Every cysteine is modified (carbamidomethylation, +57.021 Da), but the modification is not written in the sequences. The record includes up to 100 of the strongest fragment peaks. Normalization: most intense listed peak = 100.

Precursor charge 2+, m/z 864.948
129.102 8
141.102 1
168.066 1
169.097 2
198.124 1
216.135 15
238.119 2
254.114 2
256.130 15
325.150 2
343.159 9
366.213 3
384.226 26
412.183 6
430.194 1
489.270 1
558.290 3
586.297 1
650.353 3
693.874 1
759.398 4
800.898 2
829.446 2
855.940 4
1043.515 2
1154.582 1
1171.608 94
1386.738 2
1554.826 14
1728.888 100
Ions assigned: {"y5": 489.270, "y8 +PSR": 829.446, "y12": 1171.608, "y12^2": 586.297, "y13^2 +K": 650.353, "y14 +S": 1386.738, "y14^2": 693.874, "y16 +PA": 1554.826, "b4": 343.159, "b5 +S": 430.194, "b6 +K": 558.290, "y1-H2O": 129.102, "y12-NH3": 1154.582, "b3-H2O": 254.114, "b4-H2O": 325.150, "b5-H2O": 412.183, "precursor-H2O^2": 855.940, "precursor": 1728.888, "PA-CO internal": 141.102, "PA internal": 169.097, "SK-H2O internal": 198.124, "SK internal": 216.135, "SPA-H2O internal": 238.119, "SPA internal": 256.130, "PASK internal": 384.226}
Sequences that fit:
* SSPASKPGSTPSRPSSAK (prob. 0.90)
Chemical formula: C71H121N23O27; Calculated monoisotopic mass: 1727.8802 Da; Matched intensity: 96%; Taxon: Mus musculus

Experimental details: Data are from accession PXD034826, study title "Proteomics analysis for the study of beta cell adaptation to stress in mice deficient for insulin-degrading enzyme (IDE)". Sample: Mus musculus. Enzymatic digestion was performed using trypsin. Instrument: timsTOF. Peaks come from MaxQuant's processed lists, in which most multiply charged fragments are given as 1+.